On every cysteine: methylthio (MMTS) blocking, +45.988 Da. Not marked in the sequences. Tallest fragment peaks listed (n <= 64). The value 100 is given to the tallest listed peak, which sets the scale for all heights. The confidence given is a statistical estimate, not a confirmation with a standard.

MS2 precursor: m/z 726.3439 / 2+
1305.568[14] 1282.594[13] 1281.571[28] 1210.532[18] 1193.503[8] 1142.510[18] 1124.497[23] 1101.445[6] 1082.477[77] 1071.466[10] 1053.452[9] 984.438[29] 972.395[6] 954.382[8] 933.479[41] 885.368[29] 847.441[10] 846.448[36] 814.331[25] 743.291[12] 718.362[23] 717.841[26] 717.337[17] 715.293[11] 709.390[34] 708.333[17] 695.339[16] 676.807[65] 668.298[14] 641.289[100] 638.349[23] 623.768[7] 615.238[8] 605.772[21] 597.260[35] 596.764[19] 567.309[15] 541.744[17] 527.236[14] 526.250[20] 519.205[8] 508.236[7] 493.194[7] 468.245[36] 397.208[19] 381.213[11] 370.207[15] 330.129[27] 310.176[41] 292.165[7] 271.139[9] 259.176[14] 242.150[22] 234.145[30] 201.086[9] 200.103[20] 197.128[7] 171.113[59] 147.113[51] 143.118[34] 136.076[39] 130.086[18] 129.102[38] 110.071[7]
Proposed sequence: VAAQCSHAAVSAYK [99%]
Modified residues: only the fixed ones
Monoisotopic mass: 1450.6697 Da
Precursor mass error: +2.4 ppm
Matched intensity: 82%
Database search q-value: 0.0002
Protein match: Peptidyl-tRNA hydrolase 2, mitochondrial (Ptrh2, F6S1A7)
Residues: 84-97
Observed mass: 1450.673 Da
Identified fragments: 147.113 y1 | 310.176 y2 | 381.213 y3 | 468.245 y4 | 567.309 y5 | 638.349 y6 | 709.390 y7 | 846.448 y8 | 933.479 y9 | 1082.477 y10 | 541.744 y10²⁺ | 1210.532 y11 | 605.772 y11²⁺ | 1281.571 y12 | 641.289 y12²⁺ | 676.807 y13²⁺ | 171.113 b2 | 242.150 b3 | 370.207 b4 | 519.205 b5 | 743.291 b7 | 814.331 b8 | 885.368 b9 | 984.438 b10 | 1071.466 b11 | 1142.510 b12 | 1305.568 b13 | 129.102 y1-H2O | 130.086 y1-NH3 | 292.165 y2-H2O | 1193.503 y11-NH3 | 596.764 y11-H2O²⁺ | 597.260 y11-NH3²⁺ | 668.298 y13-NH3²⁺ | 1053.452 b11-H2O | 527.236 b11-H2O²⁺ | 1124.497 b12-H2O | 143.118 a2 | 717.337 parent-H2O²⁺ | 200.103 int. AQ | 271.139 int. AAQ | 110.071 Imm-H | 136.076 Imm-Y | 717.841 parent-H2O²⁺ iso1

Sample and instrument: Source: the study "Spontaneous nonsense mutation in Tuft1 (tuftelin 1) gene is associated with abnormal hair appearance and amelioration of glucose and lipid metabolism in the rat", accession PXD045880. The sample was obtained from Rattus norvegicus. Proteins were proteolysed with trypsin. The measurements used Orbitrap Exploris 480 as the mass spectrometer and HCD for fragmentation.